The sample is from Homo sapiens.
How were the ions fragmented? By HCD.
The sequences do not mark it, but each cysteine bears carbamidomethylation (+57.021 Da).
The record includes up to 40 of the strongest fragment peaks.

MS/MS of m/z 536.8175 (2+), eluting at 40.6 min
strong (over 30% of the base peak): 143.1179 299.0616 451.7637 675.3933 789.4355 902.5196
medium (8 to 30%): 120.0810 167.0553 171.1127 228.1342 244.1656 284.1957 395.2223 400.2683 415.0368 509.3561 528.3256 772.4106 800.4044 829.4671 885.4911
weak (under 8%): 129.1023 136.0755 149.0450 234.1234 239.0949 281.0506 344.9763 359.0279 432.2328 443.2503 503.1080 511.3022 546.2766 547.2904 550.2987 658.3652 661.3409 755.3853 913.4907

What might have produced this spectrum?
GIINFQRPK [almost certain, 99%]

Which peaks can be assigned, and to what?
244.1656 = y2 | 400.2683 = y3 | 528.3256 = y4 | 675.3933 = y5 | 789.4355 = y6 | 395.2223 = y6^2 | 902.5196 = y7 | 451.7637 = y7^2 | 171.1127 = b2 | 284.1957 = b3 | 829.4671 = b7 | 129.1023 = y1-H2O | 511.3022 = y4-NH3 | 658.3652 = y5-NH3 | 772.4106 = y6-NH3 | 885.4911 = y7-NH3 | 443.2503 = y7-NH3^2 | 143.1179 = a2 | 228.1342 = int IN | 432.2328 = int FQR | 546.2766 = int NFQR | 120.0810 = Imm-F